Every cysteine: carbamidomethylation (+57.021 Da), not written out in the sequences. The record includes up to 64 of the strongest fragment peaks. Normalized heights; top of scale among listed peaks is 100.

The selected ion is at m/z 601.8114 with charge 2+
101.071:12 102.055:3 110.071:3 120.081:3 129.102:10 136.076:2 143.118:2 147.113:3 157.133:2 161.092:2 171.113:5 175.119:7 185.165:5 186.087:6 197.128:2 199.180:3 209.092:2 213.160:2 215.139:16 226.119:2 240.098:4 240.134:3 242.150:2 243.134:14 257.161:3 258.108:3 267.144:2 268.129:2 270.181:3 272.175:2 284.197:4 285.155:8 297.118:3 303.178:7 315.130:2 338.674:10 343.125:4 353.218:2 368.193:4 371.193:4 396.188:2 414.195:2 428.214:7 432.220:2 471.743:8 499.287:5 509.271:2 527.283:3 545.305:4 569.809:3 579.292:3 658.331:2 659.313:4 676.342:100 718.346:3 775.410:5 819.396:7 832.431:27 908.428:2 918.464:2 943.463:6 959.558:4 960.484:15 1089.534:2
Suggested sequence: LEQGVPFEQR
Assignment confidence: almost certain
Molecular formula: C53H83N15O17
Calculated monoisotopic mass: 1201.6091 Da
Assignments: {"676.342": "y5", "832.431": "y7", "215.139": "a2", "960.484": "y8", "243.134": "b2", "101.071": "Imm-Q", "338.674": "y5^2+", "471.743": "y8-H2O^2+", "285.155": "internal QGV", "303.178": "y2", "428.214": "b4", "175.119": "y1", "943.463": "y8-NH3", "186.087": "internal QG", "499.287": "a5", "775.410": "y6", "659.313": "y5-NH3", "371.193": "b3", "240.098": "internal EQ-H2O", "120.081": "Imm-F", "102.055": "Imm-E", "579.292": "y4", "297.118": "internal EQG-H2O", "258.108": "internal EQ", "527.283": "b5", "197.128": "internal VP", "1089.534": "y9", "315.130": "internal EQG", "432.220": "y3", "509.271": "b5-H2O", "658.331": "y5-H2O", "414.195": "internal EQGV"}

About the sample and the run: Enzyme: trypsin. Setup: Orbitrap Exploris 480, HCD.